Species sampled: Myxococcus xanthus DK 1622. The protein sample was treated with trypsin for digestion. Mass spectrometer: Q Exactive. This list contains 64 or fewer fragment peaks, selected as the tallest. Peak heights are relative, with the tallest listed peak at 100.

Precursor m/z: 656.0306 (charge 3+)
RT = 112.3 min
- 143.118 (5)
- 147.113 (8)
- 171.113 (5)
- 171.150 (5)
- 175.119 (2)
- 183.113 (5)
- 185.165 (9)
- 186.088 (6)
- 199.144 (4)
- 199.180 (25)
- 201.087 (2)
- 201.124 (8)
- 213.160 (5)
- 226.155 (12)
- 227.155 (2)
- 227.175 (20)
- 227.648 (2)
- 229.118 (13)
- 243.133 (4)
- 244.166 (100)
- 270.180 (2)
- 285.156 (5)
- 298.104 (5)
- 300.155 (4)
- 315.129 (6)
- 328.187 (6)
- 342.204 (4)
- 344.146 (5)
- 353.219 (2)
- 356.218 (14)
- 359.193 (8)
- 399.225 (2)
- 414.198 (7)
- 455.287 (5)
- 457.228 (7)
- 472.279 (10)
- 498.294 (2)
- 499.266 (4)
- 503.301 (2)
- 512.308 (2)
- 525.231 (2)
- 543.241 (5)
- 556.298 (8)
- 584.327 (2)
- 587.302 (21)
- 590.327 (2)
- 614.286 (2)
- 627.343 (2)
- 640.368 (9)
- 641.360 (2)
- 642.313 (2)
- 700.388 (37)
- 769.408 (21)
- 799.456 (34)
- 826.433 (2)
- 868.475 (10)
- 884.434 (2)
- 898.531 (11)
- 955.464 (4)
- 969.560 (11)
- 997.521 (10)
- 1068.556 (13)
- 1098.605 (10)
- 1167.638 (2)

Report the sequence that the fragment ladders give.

With m/z 656.0306 and charge 3+, the precursor has a neutral mass of 1965.070 Da.

Take water plus a proton (19.018) as the start and read the y series from the C-terminus:
y1 147.113: +128.095 = K
y2 244.166: +97.053 = P
y3 359.193: +115.027 = D
y4 472.279: +113.086 = L/I
y5 587.302: +115.023 = D
y6 700.388: +113.086 = L/I
y7 799.456: +99.068 = V
y8 898.531: +99.075 = V
y9 969.560: +71.029 = A
y10 1098.605: +129.045 = E
From the last y ion to the whole peptide (MH+): 867.47 = residues not identified by this step

b ladder (N-terminus first), start = proton (1.007):
b2 227.175: +226.168 = maybe L/I + L/I
b3 356.218: +129.043 = E
b4 455.287: +99.069 = V
b5 512.308: +57.021 = G
b6 640.368: +128.060 = Q
b7 769.408: +129.040 = E
b8 868.475: +99.067 = V
b9 997.521: +129.046 = E
b10 1068.556: +71.035 = A

So far the sequence reads <gap 226.168>EVGQEVEAVVLDLDPK, with masses in place of the unread parts. L stands for leucine or isoleucine, which have the same mass.

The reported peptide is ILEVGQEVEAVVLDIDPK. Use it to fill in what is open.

Gap 226.168 -> IL (226.168)
Its calculated mass is 1965.067 Da, and the precursor gives 1965.070.

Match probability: 99%
Assigned peaks: 147.113 y1, 244.166 y2, 359.193 y3, 472.279 y4, 587.302 y5, 700.388 y6, 799.456 y7, 898.531 y8, 969.560 y9, 1098.605 y10, 227.175 b2, 356.218 b3, 455.287 b4, 512.308 b5, 640.368 b6, 769.408 b7, 868.475 b8, 997.521 b9, 1068.556 b10, 226.155 y2-H2O, 199.180 a2, 143.118 int AV-CO, 171.113 int AV, 171.150 int VV-CO, 185.165 int VL-CO, 186.088 int GQ, 199.144 int VV, 201.087 int EA, 201.124 int EV-CO, 213.160 int VL, 229.118 int EV, 243.133 int LE, 270.180 int AVV, 285.156 int VGQ, 300.155 int VEA, 315.129 int GQE, 328.187 int VLD, 342.204 int LEV, 344.146 int DID, 399.225 int LEVG, 414.198 int EVGQ, 457.228 int LDID, 227.155 y2-H2O M+1